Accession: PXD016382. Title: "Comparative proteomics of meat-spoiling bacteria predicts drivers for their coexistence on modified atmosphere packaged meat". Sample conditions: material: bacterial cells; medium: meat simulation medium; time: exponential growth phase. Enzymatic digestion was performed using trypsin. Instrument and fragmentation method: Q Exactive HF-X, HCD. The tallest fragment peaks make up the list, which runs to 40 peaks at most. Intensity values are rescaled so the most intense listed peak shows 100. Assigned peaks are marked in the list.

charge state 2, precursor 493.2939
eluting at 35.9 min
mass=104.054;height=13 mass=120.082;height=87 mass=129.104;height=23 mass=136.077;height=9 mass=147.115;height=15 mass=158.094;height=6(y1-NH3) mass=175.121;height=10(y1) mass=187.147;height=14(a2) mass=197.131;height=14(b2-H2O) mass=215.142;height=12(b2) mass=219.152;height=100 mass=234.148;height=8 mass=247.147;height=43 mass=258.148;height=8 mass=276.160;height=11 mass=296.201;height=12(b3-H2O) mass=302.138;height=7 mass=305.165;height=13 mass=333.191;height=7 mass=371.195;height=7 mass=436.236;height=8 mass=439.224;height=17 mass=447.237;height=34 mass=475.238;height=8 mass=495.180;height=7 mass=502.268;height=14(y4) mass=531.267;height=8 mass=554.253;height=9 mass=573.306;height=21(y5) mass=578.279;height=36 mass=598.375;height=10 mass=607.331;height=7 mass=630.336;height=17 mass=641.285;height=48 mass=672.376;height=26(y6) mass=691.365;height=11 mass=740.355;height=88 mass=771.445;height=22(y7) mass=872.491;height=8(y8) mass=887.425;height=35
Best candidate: ITVVAPETR
Assignment confidence: firm, 99%
Elemental formula: C43H76N12O14
Precursor error: +13.0 ppm
From protein: Small membrane protein (C122C_0346, A0A9Q3SUK8)
Location: 36-44
Taxon: Leuconostoc gasicomitatum
Order not shown by the fragments: P6-T8
Probably mixed in: VFVSDYEK (2+), giving 147.115 -> y1; 247.147 -> b2; 276.160 -> y2; 439.224 -> y3; 554.253 -> y4; 641.285 -> y5; 740.355 -> y6; 887.425 -> y7